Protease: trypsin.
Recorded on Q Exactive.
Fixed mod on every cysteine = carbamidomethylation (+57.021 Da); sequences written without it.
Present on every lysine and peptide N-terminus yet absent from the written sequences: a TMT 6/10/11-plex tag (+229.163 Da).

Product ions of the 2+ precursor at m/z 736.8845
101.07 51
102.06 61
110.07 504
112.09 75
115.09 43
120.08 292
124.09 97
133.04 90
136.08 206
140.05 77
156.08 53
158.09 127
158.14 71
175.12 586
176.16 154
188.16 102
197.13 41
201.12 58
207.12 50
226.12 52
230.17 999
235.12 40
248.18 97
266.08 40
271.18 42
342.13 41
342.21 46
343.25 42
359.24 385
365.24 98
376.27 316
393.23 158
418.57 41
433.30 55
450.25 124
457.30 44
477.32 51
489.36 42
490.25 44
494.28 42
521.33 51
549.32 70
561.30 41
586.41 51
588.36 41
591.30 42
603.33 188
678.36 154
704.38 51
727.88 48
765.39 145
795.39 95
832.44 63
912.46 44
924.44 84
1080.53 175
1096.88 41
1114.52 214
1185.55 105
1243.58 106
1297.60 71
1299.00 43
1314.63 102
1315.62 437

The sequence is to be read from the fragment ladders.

At charge 2+, a precursor m/z of 736.8845 gives a neutral mass of 1471.754 Da.

y ions, from the C-terminus, starting at water plus a proton (19.018):
y1 175.12: +156.10 = R
y3 359.24: +184.12 = a mass that would fit A + L/I
y5 561.30: +202.06 = a mass that would fit A + M, or D + S
y7 795.39: +234.09 = a mass that would fit A + Y, or F + S
y8 924.44: +129.05 = E
y 1080.53: +156.09 = a mass that would fit R, or G + V
From the final y ion to the full peptide (MH+): 392.23 = Y with the terminal +229.16

b-ion ladder, read starting at the N-terminus, from a single proton (1.007):
b1 393.23: +392.22 = Y with the terminal +229.16
b2 450.25: +57.02 = G
b3 549.32: +99.07 = V
b4 678.36: +129.04 = E
b5 765.39: +87.03 = S
b6 912.46: +147.07 = F
b8 1114.52: +202.06 = a mass that would fit A + M, or D + S
b9 1185.55: +71.03 = A
The last b ion falls 269.20 short of MH+ minus water, which corresponds to a mass that would fit L/I + R

Across the two ladders, b 1185.55 to the complement of y 175.12: 113.10 = L/I

The steps fix YGVESF(202.06 Da)ALR, where a mass stands for residues that they leave open. I and L are not distinguished.

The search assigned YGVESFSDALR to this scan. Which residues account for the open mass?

202.06 = SD (calculated 202.059)
Whole peptide: calculated 1471.751 Da, measured 1471.754.

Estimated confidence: 99%
Ions assigned: {"102.06": "immonium E", "112.09": "immonium R-NH3", "120.08": "immonium F", "136.08": "immonium Y", "158.09": "y1-NH3", "175.12": "y1", "230.17": "cleaved tag", "271.18": "y2-NH3", "342.21": "y3-NH3", "359.24": "y3", "365.24": "a1", "393.23": "b1", "450.25": "b2", "521.33": "a3", "549.32": "b3", "561.30": "y5", "678.36": "b4", "727.88": "prec-H2O 2+", "765.39": "b5", "795.39": "y7", "912.46": "b6", "924.44": "y8", "1080.53": "y10", "1114.52": "b8", "1185.55": "b9"}